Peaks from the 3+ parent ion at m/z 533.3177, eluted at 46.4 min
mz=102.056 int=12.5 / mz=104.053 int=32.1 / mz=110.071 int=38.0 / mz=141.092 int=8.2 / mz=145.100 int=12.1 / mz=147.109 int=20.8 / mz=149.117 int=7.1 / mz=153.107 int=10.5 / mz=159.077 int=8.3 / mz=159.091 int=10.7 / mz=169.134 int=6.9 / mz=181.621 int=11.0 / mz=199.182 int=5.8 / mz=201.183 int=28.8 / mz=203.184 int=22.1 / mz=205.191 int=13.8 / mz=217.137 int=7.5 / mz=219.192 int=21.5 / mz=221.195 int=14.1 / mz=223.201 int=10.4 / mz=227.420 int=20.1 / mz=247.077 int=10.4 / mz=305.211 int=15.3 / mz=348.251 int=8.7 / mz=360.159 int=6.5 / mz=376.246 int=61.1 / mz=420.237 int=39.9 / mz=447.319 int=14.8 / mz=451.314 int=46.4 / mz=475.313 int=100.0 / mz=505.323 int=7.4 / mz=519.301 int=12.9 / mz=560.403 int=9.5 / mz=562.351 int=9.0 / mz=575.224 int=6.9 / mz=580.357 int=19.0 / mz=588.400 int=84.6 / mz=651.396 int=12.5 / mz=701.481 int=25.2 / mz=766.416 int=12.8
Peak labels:
y1: 451.314
y2: 580.357
y3: 651.396
y4: 766.416
b1: 376.246
b2: 475.313
b3: 588.400
b4: 701.481
y2-H2O: 562.351
a1: 348.251
a2: 447.319
a3: 560.403
internal LMD: 360.159
Imm-E: 102.056
Imm-M: 104.053
whole tag: 305.211
Proposed sequence: (itraq8)-AVLLMDAEK(itraq8) - 99%
PTMs: an iTRAQ 8-plex tag on the N-terminus and an iTRAQ 8-plex tag on K9 | Molecular formula: C57[13C]14H124N16[15N]2O20S | Precursor error: -3.6 ppm | Matched intensity: 57% | Bonds covered: 8 of 8 | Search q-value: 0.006 | Measured neutral mass: 1596.931 Da | Order taken from the database: none

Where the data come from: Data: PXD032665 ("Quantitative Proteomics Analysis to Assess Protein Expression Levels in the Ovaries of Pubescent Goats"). The sample derives from Capra hircus. Enzymatic digestion was performed using trypsin. Instrument used: Q Exactive HF.